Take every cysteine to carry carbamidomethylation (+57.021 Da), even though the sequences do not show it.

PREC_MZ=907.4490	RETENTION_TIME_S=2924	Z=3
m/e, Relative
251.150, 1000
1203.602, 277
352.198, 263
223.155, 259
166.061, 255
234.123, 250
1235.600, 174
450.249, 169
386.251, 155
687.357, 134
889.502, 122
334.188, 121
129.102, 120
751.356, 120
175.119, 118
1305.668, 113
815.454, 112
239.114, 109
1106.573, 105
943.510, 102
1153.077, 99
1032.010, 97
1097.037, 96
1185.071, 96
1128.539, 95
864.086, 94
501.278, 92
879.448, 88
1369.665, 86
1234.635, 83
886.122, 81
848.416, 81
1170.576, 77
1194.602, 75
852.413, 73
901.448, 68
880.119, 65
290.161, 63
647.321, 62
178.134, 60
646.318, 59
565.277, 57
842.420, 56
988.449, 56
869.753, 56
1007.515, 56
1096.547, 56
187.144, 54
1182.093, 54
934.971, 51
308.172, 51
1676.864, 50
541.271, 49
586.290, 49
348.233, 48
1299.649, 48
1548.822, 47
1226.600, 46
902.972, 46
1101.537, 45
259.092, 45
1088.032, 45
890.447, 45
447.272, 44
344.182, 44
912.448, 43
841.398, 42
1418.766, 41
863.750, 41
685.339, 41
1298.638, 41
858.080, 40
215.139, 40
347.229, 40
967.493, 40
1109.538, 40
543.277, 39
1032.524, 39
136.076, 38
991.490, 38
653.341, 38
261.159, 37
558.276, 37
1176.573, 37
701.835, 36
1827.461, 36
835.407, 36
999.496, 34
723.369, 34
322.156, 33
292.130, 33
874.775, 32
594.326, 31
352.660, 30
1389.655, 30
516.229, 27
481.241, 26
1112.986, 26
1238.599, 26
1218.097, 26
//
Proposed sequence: LHTLEEEKEELAQYQKWDKM[Oxidation]R, probability 0.99
Modifications: oxidation on M20
Calculated mass: 2719.3276 Da
Precursor mass error: -0.9 ppm
Protein: Structural maintenance of chromosomes protein 3 (SMC3, Q9UQE7)
Position in protein: 200-220
Taxon: Homo sapiens
Precursor neutral mass: 2719.325 Da
Order not fixed by the main ion series: K8-E9
Matched peaks:
- y1 +R, 175.12
- y2 +M[Oxidation], 322.16
- y3 +K, 450.25
- y4 +D, 565.28
- y5 +W, 751.36
- y6 +K, 879.45
- y7 +Q, 1007.52
- y8 +Y, 1170.58
- y9 +Q, 1298.64
- y10 +A, 1369.67
- y10++, 685.34
- y14++, 934.97
- y15++ +E, 999.50
- y17++ +EE, 1128.54
- y18++ +L, 1185.07
- y19++ +T, 1235.60
- y20+++ +H, 869.75
- b2 +LH, 251.15
- b3 +T, 352.20
- b5 +LE, 594.33
- b6 +E, 723.37
- b7 +E, 852.41
- b9 +KE, 1109.54
- b10 +E, 1238.60
- y3-CH4SO, 386.25
- y4-CH4SO, 501.28
- y5-CH4SO, 687.36
- y6-CH4SO, 815.45
- y7-CH4SO, 943.51
- y8-CH4SO, 1106.57
- y9-CH4SO, 1234.64
- y10-CH4SO, 1305.67
- y10-CH4SO++, 653.34
- y14-CH4SO++, 902.97
- y15-CH4SO++, 967.49
- y18-CH4SO++, 1153.08
- y18-NH3++, 1176.57
- y19-CH4SO++, 1203.60
- y19-H2O++, 1226.60
- b3-H2O, 334.19
- b4-H2O, 447.27
- b14-H2O++, 848.42
- b15-H2O++, 912.45
- a2, 223.16
- prec-CH4SO+++, 886.12
- prec-H2O+++, 901.45
- int(TL-CO), 187.14
- int(TL), 215.14
- int(HT), 239.11
- int(EE), 259.09
- int(QY), 292.13
- int(TLE), 344.18
- int(HTLE), 481.24
- int(EEEK), 516.23
- Imm-Y, 136.08
- y9 isotope, 1299.65

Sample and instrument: The biological source of the sample is Homo sapiens. Conditions of this sample: clinical group: histologically normal; time: fetal; material: ovary; extract: basic reversed-phase peptide fractionation; method: basic reversed-phase fractionation, LTQ Orbitrap Elite; fraction: 05. Protein digestion was performed with trypsin. How were the ions fragmented? By HCD.